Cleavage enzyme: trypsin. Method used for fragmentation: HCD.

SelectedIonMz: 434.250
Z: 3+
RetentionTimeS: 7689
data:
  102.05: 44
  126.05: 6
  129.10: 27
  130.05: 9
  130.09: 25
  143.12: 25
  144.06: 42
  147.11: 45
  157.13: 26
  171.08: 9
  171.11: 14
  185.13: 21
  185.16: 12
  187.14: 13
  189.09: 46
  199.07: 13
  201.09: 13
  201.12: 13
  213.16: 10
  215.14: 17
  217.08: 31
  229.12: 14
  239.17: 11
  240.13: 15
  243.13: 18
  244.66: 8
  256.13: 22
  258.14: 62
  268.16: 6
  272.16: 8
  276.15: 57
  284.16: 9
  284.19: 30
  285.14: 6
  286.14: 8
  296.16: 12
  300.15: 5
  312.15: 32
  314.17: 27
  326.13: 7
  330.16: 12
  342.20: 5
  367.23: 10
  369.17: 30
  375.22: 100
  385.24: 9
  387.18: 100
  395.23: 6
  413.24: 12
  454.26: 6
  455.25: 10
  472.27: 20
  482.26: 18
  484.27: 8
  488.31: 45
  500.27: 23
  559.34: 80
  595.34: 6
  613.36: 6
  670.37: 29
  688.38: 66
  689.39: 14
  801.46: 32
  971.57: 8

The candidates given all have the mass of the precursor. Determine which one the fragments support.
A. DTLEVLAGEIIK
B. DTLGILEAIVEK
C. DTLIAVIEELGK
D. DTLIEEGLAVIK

Chosen: B (DTLGILEAIVEK).

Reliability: 99%
Fragment annotation:
immonium E	102.05
y1-H2O	129.10
y1-NH3	130.09
internal LG-CO	143.12
y1	147.11
internal AI-CO	157.13
internal LG	171.11
internal AI	185.13
internal IV-CO	185.16
internal TL-CO	187.14
a2	189.09
b2-H2O	199.07
internal EA	201.09
internal VE-CO	201.12
internal IV	213.16
internal TL	215.14
b2	217.08
internal VE	229.12
internal LE	243.13
y4++	244.66
y2-H2O	258.14
internal TLG	272.16
y2	276.15
internal LGI	284.19
internal LEA-H2O	296.16
b3-H2O	312.15
internal LEA	314.17
b3	330.16
internal IVE	342.20
b4-H2O	369.17
y3	375.22
internal TLGI	385.24
b4	387.18
internal GILE	413.24
a5	472.27
b5-H2O	482.26
y4	488.31
b5	500.27
y5	559.34
b6-H2O	595.34
b6	613.36
y6-H2O	670.37
y6	688.38
y7	801.46
y9	971.57